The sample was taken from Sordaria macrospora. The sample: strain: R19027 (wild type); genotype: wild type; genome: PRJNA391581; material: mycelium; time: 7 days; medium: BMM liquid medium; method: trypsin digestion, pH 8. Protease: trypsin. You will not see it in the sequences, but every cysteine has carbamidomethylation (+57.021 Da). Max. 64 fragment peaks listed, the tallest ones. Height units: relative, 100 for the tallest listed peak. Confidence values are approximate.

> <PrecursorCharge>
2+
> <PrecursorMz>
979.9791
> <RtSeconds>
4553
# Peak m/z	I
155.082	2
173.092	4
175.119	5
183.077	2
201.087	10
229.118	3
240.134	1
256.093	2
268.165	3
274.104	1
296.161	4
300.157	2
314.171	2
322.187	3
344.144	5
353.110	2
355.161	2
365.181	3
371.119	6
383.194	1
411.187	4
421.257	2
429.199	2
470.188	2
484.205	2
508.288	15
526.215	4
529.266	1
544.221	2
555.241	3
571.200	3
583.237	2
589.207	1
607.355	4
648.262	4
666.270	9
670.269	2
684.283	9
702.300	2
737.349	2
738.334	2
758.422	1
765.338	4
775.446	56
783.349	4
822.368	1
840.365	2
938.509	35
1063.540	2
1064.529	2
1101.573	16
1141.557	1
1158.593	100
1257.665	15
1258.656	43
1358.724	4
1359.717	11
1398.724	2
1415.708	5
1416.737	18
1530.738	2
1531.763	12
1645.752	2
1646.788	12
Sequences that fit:
* EALDDGTVGYYPAVSVFR (confident)
Modified residues: none
Chemical formula: C89H131N21O29
Backbone bonds with an ion: 14 of 17
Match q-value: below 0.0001
Protein match: B30.2/SPRY domain-containing protein (SMACR_07055, A0A8S8ZB98)
Residues: 443-460
Organism: Sordaria macrospora
Neutral mass: 1957.944 Da
Stretches of unproven order: E1-A2, G6-T7, P12-A13
Matched peaks: y1 = 175.12, y2 = 322.19, y3 = 421.26, y4 = 508.29, y5 = 607.36, y7 = 775.45, y8 = 938.51, y9 = 1101.57, y10 = 1158.59, y11 = 1257.67, b2 = 201.09, b3 = 314.17, b4 = 429.20, b5 = 544.22, b7 = 702.30, y7-NH3 = 758.42, b2-H2O = 183.08, b3-H2O = 296.16, b4-H2O = 411.19, b5-H2O = 526.22, b6-H2O = 583.24, b7-H2O = 684.28, b8-H2O = 783.35, a2 = 173.09, int. LD = 229.12, int. DGT-H2O = 256.09, int. PAV = 268.17, int. DGT = 274.10, int. ALD = 300.16, int. LDD = 344.14